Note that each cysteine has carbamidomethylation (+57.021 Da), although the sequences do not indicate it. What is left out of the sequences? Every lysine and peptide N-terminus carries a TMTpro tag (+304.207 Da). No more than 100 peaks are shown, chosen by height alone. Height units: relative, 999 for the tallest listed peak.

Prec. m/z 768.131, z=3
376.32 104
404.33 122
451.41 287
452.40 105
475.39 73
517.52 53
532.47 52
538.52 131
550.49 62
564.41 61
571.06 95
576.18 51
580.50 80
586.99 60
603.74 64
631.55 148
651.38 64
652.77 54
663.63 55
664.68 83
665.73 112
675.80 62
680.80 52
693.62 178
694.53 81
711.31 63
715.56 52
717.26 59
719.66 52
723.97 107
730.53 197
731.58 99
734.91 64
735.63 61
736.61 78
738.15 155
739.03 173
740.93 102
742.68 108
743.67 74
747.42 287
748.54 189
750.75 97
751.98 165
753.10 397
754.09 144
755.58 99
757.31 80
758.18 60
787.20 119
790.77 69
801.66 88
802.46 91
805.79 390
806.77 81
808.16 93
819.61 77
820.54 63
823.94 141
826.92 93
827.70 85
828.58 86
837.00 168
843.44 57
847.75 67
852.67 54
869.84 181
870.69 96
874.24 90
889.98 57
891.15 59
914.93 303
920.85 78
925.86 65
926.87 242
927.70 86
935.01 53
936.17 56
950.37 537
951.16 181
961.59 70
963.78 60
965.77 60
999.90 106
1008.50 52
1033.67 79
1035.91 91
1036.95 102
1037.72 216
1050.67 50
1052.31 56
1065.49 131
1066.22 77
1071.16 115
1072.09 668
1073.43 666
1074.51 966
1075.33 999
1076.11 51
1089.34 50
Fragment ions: 451.41 -> y1, 580.50 -> y2, 693.62 -> y3, 787.20 -> y11++, 914.93 -> y14++, 950.37 -> y15++, 404.33 -> b1, 475.39 -> b2, 532.47 -> b3, 631.55 -> b4, 730.53 -> b5, 801.66 -> b6, 999.90 -> b8, 805.79 -> b13++, 926.87 -> b15++, 376.32 -> a1, 452.40 -> y1 isotope, 694.53 -> y3 isotope, 731.58 -> b5 isotope
Sequence: VAGVVAPTLPREDLEK (99%)
Modified residues: only the fixed ones; Elemental formula: C91[13C]14H178N22[15N]4O30; Theoretical neutral mass: 2301.3553 Da; Bonds covered: 10 of 15; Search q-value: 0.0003; From protein: ATP-dependent DNA helicase Q1 (RECQL, P46063); Precursor neutral mass: 2301.371 Da

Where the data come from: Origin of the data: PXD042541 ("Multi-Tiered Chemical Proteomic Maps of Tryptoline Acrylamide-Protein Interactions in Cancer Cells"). Origin (species): Homo sapiens. Sample conditions: strain: Ramos; material: cells. The enzyme used for digestion was trypsin. Fragmentation: CID. Expect fragment mass errors of up to 0.5 m/z.